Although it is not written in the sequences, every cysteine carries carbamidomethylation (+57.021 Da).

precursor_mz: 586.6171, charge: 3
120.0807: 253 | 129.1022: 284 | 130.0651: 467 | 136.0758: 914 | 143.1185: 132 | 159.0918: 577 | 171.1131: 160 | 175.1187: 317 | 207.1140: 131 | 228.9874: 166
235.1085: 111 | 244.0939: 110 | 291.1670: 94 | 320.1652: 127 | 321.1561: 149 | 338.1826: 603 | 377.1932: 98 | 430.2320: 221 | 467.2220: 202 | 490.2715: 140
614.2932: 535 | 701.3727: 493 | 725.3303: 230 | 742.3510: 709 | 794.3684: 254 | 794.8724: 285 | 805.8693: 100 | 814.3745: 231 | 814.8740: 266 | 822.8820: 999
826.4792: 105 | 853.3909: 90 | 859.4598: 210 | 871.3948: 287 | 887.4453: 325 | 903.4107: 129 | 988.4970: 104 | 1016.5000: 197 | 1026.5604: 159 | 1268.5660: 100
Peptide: LGYRPNWEQFEYR [almost certain]
Modified residues: none
Matched intensity: 80%
Precursor neutral mass: 1756.829 Da
Assigned peaks:
175.12: y1
338.18: y2
467.22: y3
614.29: y4
742.35: y5
871.39: y6
1268.57: y9
794.37: y11^2+
822.88: y12^2+
171.11: b2
490.27: b4
701.37: b6
887.45: b7
1016.50: b8
321.16: y2-17
725.33: y5-17
853.39: y6-18
814.37: y12-17^2+
143.12: a2
859.46: a7
988.50: a8
377.19: GYR internal
120.08: F immonium
136.08: Y immonium
159.09: W immonium
794.87: y11^2+ iso1
814.87: y12-17^2+ iso1

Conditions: Experimental condition: organism: Metallosphaera javensis; material: whole cells; treatment: none (host monoculture). Protein cleavage by trypsin. The spectra come from Orbitrap Exploris 480, and fragmentation was by HCD.